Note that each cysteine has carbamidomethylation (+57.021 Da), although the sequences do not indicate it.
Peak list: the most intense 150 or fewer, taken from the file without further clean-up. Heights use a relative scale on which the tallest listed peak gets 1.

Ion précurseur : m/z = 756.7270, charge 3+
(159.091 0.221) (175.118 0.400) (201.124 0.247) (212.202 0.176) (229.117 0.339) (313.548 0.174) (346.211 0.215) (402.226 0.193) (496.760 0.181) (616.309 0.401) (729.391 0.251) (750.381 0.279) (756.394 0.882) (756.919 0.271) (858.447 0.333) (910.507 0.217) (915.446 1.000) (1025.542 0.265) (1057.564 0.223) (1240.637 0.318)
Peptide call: SRESGVLEGINTGFQTFVAGAK, probable, 90%
Modifications: none
Elemental formula: C99H158N28O33
Theoretical neutral mass: 2267.1546 Da
Share of listed intensity explained: 49%
Neutral mass: 2267.159 Da
Explained peaks: 201.124 y2-NH3, 346.211 y4, 402.226 y8-H2O²⁺, 616.309 b6, 729.391 b7, 858.447 b8, 915.446 b9, 1025.542 y10, 1240.637 y12

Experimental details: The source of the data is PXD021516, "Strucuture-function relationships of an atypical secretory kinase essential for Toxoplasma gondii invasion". The sample was prepared from Toxoplasma gondii GT1. Enzymatic digestion was performed using trypsin. The instrument used was Q Exactive Plus.